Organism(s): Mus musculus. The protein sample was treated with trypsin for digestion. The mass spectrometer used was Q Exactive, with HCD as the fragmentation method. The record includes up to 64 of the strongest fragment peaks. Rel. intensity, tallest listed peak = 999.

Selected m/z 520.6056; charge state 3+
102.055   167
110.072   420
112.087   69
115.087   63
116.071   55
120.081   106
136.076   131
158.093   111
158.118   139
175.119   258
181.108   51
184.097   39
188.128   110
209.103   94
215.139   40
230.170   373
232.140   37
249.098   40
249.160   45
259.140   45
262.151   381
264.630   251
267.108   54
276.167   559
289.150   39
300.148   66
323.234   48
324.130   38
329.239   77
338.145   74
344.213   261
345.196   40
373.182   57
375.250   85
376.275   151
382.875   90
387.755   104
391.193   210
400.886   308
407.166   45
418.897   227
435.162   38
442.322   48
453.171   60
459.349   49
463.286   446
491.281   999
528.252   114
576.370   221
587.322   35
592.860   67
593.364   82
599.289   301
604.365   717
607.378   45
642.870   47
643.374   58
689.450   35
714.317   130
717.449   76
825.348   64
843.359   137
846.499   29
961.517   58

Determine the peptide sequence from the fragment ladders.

From precursor m/z 520.6056 and charge 3+, the neutral mass comes to 1558.795 Da.

y series, C-terminal end first, starting from the mass of water plus a proton (19.018):
y1 175.119: +156.101 = R
y2 262.151: +87.032 = S
y3 391.193: +129.042 = E
y4 528.252: +137.059 = H
y5 599.289: +71.037 = A
y6 714.317: +115.028 = D
y7 843.359: +129.042 = E
How far from the last y ion to MH+? 716.44 = an open gap

b ions read from the N-terminal end; the starting point is a proton (1.007):
b(n) 344.213: +343.206 = tentatively N, or G + G, after taking off the terminal +229.16
b(n) 491.281: +147.068 = F
b(n) 604.365: +113.084 = L/I
b(n) 717.449: +113.084 = L/I
b(n) 846.499: +129.050 = E
b(n) 961.517: +115.018 = D

The steps fix [343.206 Da]FLLEDAHESR, where a mass stands for residues that they leave open. Any L could be I.

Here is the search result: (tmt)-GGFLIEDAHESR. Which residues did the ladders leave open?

343.206: (tmt)-GG, 343.206 by calculation
The whole peptide comes to 1558.794 Da, against 1558.795 measured.

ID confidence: confident
Identified fragments: imm E at 102.055 | imm H at 110.072 | imm R-NH3 at 112.087 | imm F at 120.081 | y1-NH3+ at 158.093 | y1+ at 175.119 | internal-AH-CO at 181.108 | internal-AH at 209.103 | tag ion at 230.170 | internal-HE-H2O at 249.098 | y2+ at 262.151 | y4++ at 264.630 | internal-HE at 267.108 | y5++ at 300.148 | internal-DAH at 324.130 | internal-AHE at 338.145 | b2+ at 344.213 | y3-H2O+ at 373.182 | y3+ at 391.193 | internal-EDAH at 453.171 | a3+ at 463.286 | b3+ at 491.281 | y4+ at 528.252 | a4+ at 576.370 | y5+ at 599.289 | b4+ at 604.365 | a5+ at 689.450 | y6+ at 714.317 | b5+ at 717.449 | y7-H2O+ at 825.348 | y7+ at 843.359 | b6+ at 846.499 | b7+ at 961.517